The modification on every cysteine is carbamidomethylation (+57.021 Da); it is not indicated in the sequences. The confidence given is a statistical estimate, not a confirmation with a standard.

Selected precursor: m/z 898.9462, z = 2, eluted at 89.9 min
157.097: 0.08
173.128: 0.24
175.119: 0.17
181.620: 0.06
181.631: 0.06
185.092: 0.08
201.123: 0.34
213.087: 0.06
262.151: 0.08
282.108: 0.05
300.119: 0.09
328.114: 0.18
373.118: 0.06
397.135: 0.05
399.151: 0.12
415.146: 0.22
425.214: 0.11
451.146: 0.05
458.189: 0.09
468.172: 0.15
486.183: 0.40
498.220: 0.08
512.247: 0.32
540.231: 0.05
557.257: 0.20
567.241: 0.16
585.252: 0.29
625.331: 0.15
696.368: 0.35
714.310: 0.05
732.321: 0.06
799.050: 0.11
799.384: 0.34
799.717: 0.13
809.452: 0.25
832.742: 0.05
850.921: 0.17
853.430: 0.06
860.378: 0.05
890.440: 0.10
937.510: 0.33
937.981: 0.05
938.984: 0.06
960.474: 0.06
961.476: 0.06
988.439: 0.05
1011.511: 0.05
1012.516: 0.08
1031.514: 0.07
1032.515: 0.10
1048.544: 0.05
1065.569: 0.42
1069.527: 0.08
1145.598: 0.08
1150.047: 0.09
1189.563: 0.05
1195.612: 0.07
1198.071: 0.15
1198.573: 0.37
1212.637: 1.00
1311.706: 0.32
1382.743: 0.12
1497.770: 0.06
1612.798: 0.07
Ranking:
* SPDDAVFQQIALSYSR, 0.99
Mods: none | Backbone bonds with an ion: 14 of 15 | Neutral mass: 1795.878 Da | Order taken from the database: S1-P2
Annotated peaks: 1212.637 -> y(10)+; 1065.569 -> y(9)+; 486.183 -> b(5)+; 696.368 -> y(6)+; 201.123 -> int. LS; 937.510 -> y(8)+; 1311.706 -> y(11)+; 512.247 -> y(4)+; 585.252 -> b(6)+; 809.452 -> y(7)+; 173.128 -> int. LS-CO; 415.146 -> b(4)+; 557.257 -> a(6)+; 328.114 -> int. PDD; 175.119 -> y(1)+; 567.241 -> b(6)-H2O+; 468.172 -> b(5)-H2O+; 625.331 -> y(5)+; 1382.743 -> y(12)+; 399.151 -> int. PDDA; 425.214 -> y(3)+; 300.119 -> b(3)+; 458.189 -> a(5)+; 498.220 -> int. PDDAV; 157.097 -> a(2)+; 185.092 -> b(2)+; 262.151 -> y(2)+; 1612.798 -> y(14)+; 1195.612 -> y(10)-NH3+; 213.087 -> int. PD; 1497.770 -> y(13)+; 732.321 -> b(7)+; 1048.544 -> y(9)-NH3+; 282.108 -> b(3)-H2O+; 988.439 -> b(9)+; 397.135 -> b(4)-H2O+; 860.378 -> b(8)+; 714.310 -> b(7)-H2O+

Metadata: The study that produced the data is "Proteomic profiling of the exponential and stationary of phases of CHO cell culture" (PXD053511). Sample species: Cricetulus griseus. Cells treated briefly with cycloheximide, pelleted, RIPA lysis with sonication, semi-automated SP3 tryptic digestion; nano-LC C18 (50 cm PepMap) 140 min gradient, Orbitrap Eclipse positive-mode DDA with HCD, Orbitrap MS2. Recorded for this sample: strain: CHO-K1GS (non-antibody producing); material: cell pellet; medium: CD FortiCHO with 4 mM L-glutamine; treatment: cycloheximide before harvest; dose: 100 µg/ml for 5 min; time: 96 h (exponential phase). The protease used was trypsin. Acquired on Orbitrap Eclipse with HCD.